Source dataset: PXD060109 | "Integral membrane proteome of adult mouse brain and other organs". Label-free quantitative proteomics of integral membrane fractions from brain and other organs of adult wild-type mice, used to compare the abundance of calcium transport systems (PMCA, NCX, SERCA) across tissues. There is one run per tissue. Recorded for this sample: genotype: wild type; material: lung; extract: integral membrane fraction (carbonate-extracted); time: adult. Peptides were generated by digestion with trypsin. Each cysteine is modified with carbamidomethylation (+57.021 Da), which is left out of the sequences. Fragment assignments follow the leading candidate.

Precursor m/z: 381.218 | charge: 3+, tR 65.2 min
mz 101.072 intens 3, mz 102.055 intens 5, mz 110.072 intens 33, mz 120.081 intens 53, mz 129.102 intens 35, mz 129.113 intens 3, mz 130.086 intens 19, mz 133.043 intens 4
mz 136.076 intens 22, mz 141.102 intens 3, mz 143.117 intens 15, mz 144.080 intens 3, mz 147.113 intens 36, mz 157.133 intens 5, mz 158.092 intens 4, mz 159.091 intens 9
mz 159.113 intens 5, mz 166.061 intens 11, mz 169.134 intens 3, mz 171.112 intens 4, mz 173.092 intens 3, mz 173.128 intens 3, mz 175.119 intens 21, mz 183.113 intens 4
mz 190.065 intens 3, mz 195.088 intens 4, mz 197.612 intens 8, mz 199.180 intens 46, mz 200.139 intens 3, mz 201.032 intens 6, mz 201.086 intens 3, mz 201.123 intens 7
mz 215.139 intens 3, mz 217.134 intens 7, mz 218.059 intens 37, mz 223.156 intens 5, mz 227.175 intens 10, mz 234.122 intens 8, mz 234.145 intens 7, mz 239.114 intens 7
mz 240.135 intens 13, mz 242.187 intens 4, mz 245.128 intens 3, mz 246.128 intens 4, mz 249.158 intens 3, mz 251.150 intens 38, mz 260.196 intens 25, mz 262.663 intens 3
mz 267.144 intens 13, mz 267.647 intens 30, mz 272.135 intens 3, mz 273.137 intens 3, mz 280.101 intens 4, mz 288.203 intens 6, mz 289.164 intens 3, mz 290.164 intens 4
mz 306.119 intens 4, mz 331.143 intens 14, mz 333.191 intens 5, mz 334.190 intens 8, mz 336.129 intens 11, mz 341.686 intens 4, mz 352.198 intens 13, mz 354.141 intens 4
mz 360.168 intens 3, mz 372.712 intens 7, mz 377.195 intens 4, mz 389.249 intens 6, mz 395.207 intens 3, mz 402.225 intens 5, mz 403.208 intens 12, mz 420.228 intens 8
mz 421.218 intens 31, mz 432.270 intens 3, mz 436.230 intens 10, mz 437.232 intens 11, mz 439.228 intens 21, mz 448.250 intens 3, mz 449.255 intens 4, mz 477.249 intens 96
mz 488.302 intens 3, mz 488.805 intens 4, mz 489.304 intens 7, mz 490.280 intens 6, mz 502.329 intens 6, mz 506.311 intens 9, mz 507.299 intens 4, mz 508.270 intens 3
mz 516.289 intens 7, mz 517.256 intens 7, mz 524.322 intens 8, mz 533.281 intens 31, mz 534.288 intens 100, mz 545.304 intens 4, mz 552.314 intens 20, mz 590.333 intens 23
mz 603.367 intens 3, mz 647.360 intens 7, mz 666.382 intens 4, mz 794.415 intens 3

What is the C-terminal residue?
Lysine (K)

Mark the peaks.
147.113: y1 +K, 260.196: y2 +I, 420.228: y3 +C, 477.249: y4 +G, 590.333: y5 +I, 251.150: b2 +IH, 352.198: b3 +T, 439.228: b4 +S, 552.314: b5 +L, 129.102: y1-H2O, 130.086: y1-NH3, 242.187: y2-H2O, 334.190: b3-H2O, 421.218: b4-H2O, 223.156: a2, 524.322: a5, 331.143: internal IGC, 110.072: Imm-H, 133.043: Imm-C(cam)

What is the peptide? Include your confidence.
{"IHTSLIGCIK": "firm"}

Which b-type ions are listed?
b2, b3, b4 and b5.

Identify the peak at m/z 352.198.
For m/z 352.198, the assignment is b3: the first 3 residues (IHT), charge 1+.

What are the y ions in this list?
y1, y2, y3, y4 and y5.